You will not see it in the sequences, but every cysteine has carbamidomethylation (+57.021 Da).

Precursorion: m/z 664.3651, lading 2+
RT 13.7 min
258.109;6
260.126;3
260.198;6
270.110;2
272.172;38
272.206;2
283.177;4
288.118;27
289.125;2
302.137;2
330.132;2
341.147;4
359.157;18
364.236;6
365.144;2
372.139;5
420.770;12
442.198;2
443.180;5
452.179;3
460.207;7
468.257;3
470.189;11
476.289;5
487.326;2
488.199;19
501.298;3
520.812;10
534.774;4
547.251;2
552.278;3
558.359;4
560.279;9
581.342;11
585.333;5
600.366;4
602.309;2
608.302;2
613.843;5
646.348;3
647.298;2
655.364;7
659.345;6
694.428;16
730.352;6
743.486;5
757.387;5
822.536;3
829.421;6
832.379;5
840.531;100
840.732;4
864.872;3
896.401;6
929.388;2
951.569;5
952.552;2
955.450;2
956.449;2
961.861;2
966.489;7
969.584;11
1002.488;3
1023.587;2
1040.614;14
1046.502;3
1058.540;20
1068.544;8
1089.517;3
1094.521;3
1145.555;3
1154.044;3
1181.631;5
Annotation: 260.198 -> y2; 487.326 -> y4; 558.359 -> y5; 743.486 -> y7; 840.531 -> y8; 420.770 -> y8 2+; 969.584 -> y9; 1040.614 -> y10; 520.812 -> y10 2+; 585.333 -> y11 2+; 613.843 -> y12 2+; 288.118 -> b3; 359.157 -> b4; 488.199 -> b5; 955.450 -> b10; 1068.544 -> b11; 534.774 -> b11 2+; 1181.631 -> b12; 951.569 -> y9-H2O; 952.552 -> y9-NH3; 476.289 -> y9-H2O 2+; 1023.587 -> y10-NH3; 270.110 -> b3-H2O; 341.147 -> b4-H2O; 470.189 -> b5-H2O; 260.126 -> a3; 460.207 -> a5; 655.364 -> p-H2O 2+; 258.109 -> internal GEA; 283.177 -> internal PGK; 330.132 -> internal EAE; 468.257 -> internal PGKAN; 581.342 -> internal PGKANL; 956.449 -> b10 M+1
Peptide: TGEAEPGKANLLK, confident
Mods: none; Precursor error: +1.0 ppm; Explained intensity: 62%; Order taken from the database: G7-K8

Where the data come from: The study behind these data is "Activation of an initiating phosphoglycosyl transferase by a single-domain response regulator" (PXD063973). Species: Myxococcus xanthus DK 1622. Conditions of this sample: strain: DK1622 background; material: cells. The digest was prepared with trypsin. Precursors were fragmented using HCD; instrument: Orbitrap Exploris 480.